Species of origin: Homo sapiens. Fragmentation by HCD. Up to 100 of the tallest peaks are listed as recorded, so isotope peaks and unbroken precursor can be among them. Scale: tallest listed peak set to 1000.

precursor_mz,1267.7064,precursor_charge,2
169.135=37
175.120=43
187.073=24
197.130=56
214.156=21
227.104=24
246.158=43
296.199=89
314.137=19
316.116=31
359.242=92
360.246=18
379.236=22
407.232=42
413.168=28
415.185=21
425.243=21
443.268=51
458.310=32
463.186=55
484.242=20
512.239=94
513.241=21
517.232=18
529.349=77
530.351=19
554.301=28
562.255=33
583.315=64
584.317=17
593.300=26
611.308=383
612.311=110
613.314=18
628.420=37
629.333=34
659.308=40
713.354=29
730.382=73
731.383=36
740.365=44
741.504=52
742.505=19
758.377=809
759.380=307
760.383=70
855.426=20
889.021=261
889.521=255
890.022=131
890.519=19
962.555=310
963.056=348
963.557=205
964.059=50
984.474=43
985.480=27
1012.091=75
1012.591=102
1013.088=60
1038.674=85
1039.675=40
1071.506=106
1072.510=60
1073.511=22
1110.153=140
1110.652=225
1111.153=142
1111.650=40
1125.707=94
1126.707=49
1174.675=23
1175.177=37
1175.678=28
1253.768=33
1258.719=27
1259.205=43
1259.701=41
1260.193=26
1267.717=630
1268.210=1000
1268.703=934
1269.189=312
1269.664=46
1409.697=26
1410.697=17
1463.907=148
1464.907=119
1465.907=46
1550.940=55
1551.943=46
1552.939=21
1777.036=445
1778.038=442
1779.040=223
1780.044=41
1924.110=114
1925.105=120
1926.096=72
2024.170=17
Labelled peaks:
y(1) 175.120
y(2) 246.158
y(3) 359.242
y(4) 458.310
y(5) 529.349
y(6) 628.420
y(7) 741.504
y(10) 1038.674
y(11) 1125.707
y(12) 1253.768
y(14) 1463.907
y(15) 1550.940
y(17) 1777.036
y(17)++ 889.021
y(18) 1924.110
y(18)++ 962.555
y(19)++ 1012.091
y(21)++ 1110.153
y(22)++ 1174.675
b(2) 187.073
b(3) 316.116
b(4) 413.168
b(5) 512.239
b(6) 611.308
b(7) 758.377
b(8) 855.426
b(9) 984.474
b(10) 1071.506
b(13) 1409.697
b(6)-H2O 593.300
b(7)-H2O 740.365
a(5) 484.242
a(6) 583.315
a(7) 730.382
int. PV-CO 169.135
int. PV 197.130
int. EP 227.104
int. PVV 296.199
int. PES 314.137
int. EPVV 425.243
int. PVVF 443.268
y(3) M+1 360.246
b(5) M+1 513.241
y(5) M+1 530.351
a(6) M+1 584.317
b(6) M+1 612.311
b(6) M+2 613.314
a(7) M+1 731.383
y(7) M+1 742.505
b(7) M+1 759.380
b(7) M+2 760.383
y(17)++ M+1 889.521
y(17)++ M+2 890.022
y(17)++ M+3 890.519
y(18)++ M+1 963.056
y(18)++ M+2 963.557
y(18)++ M+3 964.059
b(9) M+1 985.480
y(19)++ M+1 1012.591
y(19)++ M+2 1013.088
y(10) M+1 1039.675
b(10) M+1 1072.510
b(10) M+2 1073.511
y(21)++ M+1 1110.652
y(21)++ M+2 1111.153
y(21)++ M+3 1111.650
y(11) M+1 1126.707
y(22)++ M+1 1175.177
y(22)++ M+2 1175.678
b(13) M+1 1410.697
y(14) M+1 1464.907
y(14) M+2 1465.907
y(15) M+1 1551.943
y(15) M+2 1552.939
y(17) M+1 1778.038
y(17) M+2 1779.040
y(17) M+3 1780.044
y(18) M+1 1925.105
y(18) M+2 1926.096
Putative peptide: GEEPVVFPESPLQSPTVLVAVLAR 0.99
Modified residues: none
Formula: C116H188N28O35
Theoretical neutral mass: 2533.3792 Da
Share of listed intensity explained: 70%
Protein match: Procollagen galactosyltransferase 2 (COLGALT2, Q8IYK4)